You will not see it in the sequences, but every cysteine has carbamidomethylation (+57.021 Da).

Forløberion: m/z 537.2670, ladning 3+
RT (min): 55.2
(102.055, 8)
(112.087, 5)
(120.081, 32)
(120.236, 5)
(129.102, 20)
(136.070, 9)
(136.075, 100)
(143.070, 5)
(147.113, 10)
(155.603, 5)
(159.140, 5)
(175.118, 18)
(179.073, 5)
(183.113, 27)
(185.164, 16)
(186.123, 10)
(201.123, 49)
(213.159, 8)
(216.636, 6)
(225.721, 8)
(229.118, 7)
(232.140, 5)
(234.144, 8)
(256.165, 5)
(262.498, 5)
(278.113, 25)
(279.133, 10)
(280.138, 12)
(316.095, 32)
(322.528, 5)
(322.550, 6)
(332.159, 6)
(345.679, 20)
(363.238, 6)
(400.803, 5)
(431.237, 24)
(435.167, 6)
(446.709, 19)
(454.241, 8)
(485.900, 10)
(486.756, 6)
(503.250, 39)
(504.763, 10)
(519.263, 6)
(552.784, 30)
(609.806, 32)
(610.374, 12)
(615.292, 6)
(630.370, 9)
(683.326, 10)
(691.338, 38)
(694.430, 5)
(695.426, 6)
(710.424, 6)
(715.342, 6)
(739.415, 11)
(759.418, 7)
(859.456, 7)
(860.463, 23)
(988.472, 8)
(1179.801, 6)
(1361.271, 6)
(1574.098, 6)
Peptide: EVYNVLSDEETRR - secure, 99%
Mods: none
Elemental formula: C67H108N20O26
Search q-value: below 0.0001
Peak assignments: [(175.118, "y1"), (216.636, "y3++"), (345.679, "y5++"), (446.709, "y7++"), (503.250, "y8++"), (552.784, "y9++"), (609.806, "y10++"), (691.338, "y11++"), (229.118, "b2"), (988.472, "y8-NH3"), (102.055, "a1"), (201.123, "a2"), (185.164, "internal VL-CO"), (213.159, "internal VL"), (278.113, "internal YN"), (112.087, "R-NH3 immonium"), (136.075, "Y immonium")]

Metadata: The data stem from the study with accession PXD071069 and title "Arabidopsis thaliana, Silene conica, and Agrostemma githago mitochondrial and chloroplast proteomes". Conditions of this sample: organism: Arabidopsis thaliana; strain: Col-0; material: purified chloroplasts from rosette leaves; time: about 9 weeks after sowing; medium: potting mix, short day (10 h light); extract: PreOmics iST lysis, S-trap tryptic digest. Digested with trypsin. MS2 spectra: HCD, acquired on Q Exactive HF.